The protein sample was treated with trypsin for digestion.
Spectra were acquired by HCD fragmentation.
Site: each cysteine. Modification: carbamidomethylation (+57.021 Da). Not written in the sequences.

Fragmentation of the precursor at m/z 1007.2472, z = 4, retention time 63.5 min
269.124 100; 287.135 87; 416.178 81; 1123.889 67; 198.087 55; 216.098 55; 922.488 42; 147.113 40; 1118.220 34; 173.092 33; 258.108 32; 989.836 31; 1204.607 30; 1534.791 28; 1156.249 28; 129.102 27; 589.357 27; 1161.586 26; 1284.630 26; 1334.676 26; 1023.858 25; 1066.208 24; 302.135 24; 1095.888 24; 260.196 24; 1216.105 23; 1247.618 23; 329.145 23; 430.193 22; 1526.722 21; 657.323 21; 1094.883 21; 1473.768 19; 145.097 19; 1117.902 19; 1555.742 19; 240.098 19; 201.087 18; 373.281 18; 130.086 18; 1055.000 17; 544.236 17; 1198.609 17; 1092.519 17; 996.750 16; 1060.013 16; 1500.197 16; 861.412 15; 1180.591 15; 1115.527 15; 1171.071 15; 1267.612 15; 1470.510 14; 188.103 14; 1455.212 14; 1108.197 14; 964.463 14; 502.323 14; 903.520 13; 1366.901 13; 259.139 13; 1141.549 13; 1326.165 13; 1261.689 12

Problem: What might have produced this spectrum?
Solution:
* (+43.01)-ATAEQISSQTGNKVHAIQCDVRDPDMVQNTVSELIK, near certain, 99%

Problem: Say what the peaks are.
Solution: y(1)-H2O at 129.102; y(1)-NH3 at 130.086; internal TA-CO at 145.097; y(1) at 147.113; internal TA at 173.092; a(2) at 188.103; b(2)-H2O at 198.087; internal AE at 201.087; b(2) at 216.098; internal EQ-H2O at 240.098; internal EQ at 258.108; a(3) at 259.139; y(2) at 260.196; b(3)-H2O at 269.124; b(3) at 287.135; internal TAE at 302.135; internal AEQ at 329.145; y(3) at 373.281; b(4) at 416.178; internal TAEQ at 430.193; y(4) at 502.323; b(5) at 544.236; y(5) at 589.357; b(6) at 657.323; y(8) at 903.520; y(16)++ at 922.488; y(18)++ at 1060.013; y(29)+++ at 1094.883; y(19)-NH3++ at 1115.527; y(30)+++ at 1123.889; b(21)++ at 1141.549; y(31)+++ at 1161.586; y(20)++ at 1180.591; y(21)++ at 1216.105; y(11) at 1261.689; y(22)++ at 1284.630; y(13) at 1473.768

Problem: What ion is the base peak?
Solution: You are looking at b(3)-H2O at m/z 269.124, which corresponds to the first 3 residues (ATA), charge 1+ after loss of water.

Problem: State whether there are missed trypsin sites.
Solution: 2, C-terminal to K13 and R22.